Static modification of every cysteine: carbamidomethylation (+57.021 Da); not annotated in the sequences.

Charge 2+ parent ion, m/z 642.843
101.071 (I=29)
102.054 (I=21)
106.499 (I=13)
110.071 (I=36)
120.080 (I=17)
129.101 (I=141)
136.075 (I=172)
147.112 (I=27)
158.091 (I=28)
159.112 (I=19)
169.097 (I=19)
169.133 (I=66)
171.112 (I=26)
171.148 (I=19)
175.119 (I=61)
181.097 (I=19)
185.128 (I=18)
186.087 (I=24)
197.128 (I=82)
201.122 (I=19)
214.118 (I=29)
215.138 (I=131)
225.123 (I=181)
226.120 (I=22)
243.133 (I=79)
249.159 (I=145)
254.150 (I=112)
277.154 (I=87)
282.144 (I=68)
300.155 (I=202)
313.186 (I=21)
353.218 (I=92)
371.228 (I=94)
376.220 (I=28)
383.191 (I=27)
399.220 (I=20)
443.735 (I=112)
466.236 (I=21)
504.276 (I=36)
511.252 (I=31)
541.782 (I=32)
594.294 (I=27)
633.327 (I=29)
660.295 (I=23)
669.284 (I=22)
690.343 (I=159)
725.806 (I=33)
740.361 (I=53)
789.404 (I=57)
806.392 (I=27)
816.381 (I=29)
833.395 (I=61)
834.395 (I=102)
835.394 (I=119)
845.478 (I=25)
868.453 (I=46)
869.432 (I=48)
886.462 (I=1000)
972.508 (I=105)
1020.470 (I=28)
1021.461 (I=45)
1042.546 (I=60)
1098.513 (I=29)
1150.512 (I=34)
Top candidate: ELGVPVGEQTQK
Probability: 0.99
Monoisotopic mass: 1283.6721 Da
Explained intensity: 65%
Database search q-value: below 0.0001
Protein match: Transmembrane protein (TGME49_285830, S8FBN3)
Measured neutral mass: 1283.671 Da
Residues the ladder does not order: E1-L2, T10-Q11
Matched peaks: 101.071 immonium Q; 102.054 a1; 129.101 y1-H2O; 147.112 y1; 169.133 VP-CO internal; 171.112 LG internal; 197.128 VP internal; 215.138 a2; 225.123 b2-H2O; 243.133 b2; 254.150 GVP internal; 282.144 b3-H2O; 300.155 b3; 353.218 GVPV internal; 371.228 a4; 376.220 y3; 383.191 PVGE internal; 399.220 b4; 443.735 y8²⁺; 504.276 y4; 511.252 PVGEQ internal; 633.327 y5; 690.343 y6; 789.404 y7; 868.453 y8-H2O; 869.432 y8-NH3; 886.462 y8; 1042.546 y10

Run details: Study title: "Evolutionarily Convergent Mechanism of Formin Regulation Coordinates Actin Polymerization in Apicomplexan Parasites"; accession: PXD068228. The sample under study is from Toxoplasma gondii ME49. The peptides result from digestion with trypsin. Instrument = Orbitrap Eclipse.